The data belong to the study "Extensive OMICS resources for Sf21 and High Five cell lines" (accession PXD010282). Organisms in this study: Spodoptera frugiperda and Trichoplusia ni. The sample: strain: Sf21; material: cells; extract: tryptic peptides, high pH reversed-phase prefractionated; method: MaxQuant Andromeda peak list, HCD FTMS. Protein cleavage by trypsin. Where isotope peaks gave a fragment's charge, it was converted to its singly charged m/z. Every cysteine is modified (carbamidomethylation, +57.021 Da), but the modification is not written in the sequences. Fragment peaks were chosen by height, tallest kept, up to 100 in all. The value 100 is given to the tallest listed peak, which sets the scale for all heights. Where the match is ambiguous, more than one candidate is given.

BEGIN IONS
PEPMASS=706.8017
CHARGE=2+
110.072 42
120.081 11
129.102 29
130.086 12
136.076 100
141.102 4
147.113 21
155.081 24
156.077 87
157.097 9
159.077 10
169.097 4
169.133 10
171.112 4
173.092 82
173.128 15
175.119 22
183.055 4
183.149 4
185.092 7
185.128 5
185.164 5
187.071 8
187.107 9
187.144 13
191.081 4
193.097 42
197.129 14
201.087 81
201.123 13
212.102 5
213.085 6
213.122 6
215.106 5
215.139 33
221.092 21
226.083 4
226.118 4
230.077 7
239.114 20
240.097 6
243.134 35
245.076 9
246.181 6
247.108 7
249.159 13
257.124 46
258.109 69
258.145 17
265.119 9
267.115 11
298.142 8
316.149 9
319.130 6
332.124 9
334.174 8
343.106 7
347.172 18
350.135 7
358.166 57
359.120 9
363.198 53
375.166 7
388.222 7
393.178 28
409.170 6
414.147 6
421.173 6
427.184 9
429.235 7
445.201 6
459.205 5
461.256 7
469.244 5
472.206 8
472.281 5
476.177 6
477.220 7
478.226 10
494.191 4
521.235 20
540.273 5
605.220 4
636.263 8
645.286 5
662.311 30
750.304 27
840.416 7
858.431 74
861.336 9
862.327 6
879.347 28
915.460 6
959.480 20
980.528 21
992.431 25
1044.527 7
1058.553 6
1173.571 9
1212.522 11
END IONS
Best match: AEGYLENDYTTH
Confidence: very high
Not ruled out: n/a
Modified residues: none; Elemental formula: C61H85N15O24; Theoretical neutral mass: 1411.5892 Da; Error: -0.2 ppm; Explained intensity: 55%; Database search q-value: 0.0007; Neutral mass: 1411.589 Da; Residues the ladder does not order: A1-E2, Y9-T10
Annotation: 110.072 is immonium H, 136.076 is immonium Y, 156.077 is y(1), 159.077 is int EG-CO, 173.092 is a(2), 187.071 is int EG, 193.097 is int GY-CO, 201.087 is b(2), 215.139 is int LE-CO, 221.092 is int GY, 230.077 is int ND, 239.114 is y(2)-H2O, 240.097 is b(3)-H2O, 243.134 is int LE, 247.108 is int YT-H2O, 257.124 is y(2), 258.109 is b(3), 265.119 is int YT, 332.124 is int EGY-H2O, 334.174 is int GYL, 350.135 is int EGY, 359.120 is int END, 393.178 is a(4), 421.173 is b(4), 472.206 is int LEND, 494.191 is int NDYT, 521.235 is y(4), 636.263 is y(5), 645.286 is b(6)-H2O, 750.304 is y(6), 861.336 is y(7)-H2O, 862.327 is y(7)-NH3, 879.347 is y(7), 992.431 is y(8), 1212.522 is y(10)